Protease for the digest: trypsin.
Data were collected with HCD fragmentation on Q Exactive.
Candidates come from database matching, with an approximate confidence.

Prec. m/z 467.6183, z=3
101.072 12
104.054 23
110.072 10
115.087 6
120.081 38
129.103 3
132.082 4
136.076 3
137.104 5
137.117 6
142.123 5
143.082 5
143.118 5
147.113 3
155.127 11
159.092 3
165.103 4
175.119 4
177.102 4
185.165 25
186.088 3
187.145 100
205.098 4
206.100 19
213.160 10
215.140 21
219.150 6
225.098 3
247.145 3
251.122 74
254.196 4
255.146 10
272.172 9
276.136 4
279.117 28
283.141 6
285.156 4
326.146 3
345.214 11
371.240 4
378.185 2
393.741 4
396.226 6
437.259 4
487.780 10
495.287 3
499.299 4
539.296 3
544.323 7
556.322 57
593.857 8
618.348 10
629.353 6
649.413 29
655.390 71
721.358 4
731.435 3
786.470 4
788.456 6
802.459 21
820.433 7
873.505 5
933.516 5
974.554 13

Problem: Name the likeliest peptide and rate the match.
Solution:
- TIVITSHPGQIVK[Label:13C(6)15N(2)] (99%)

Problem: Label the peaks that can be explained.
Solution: 155.127 y1, 254.196 y2, 649.413 y6, 786.470 y7, 393.741 y7++, 873.505 y8, 437.259 y8++, 974.554 y9, 487.780 y9++, 544.323 y10++, 593.857 y11++, 215.140 b2, 137.117 y1-H2O, 187.145 a2, 283.141 int(PGQ), 326.146 int(TSH), 396.226 int(PGQI), 101.072 imm(Q), 110.072 imm(H)

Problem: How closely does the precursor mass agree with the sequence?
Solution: That is an error of +3.7 ppm, since the calculated m/z is 467.6166.

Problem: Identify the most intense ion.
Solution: Identity of m/z 187.145: a2 - the first 2 residues (TI), charge 1+, minus CO.

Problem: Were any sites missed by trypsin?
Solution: None.

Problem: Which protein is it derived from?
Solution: DnaJ homolog subfamily A member 1 (DNAJA1, P31689), residues 284 to 296.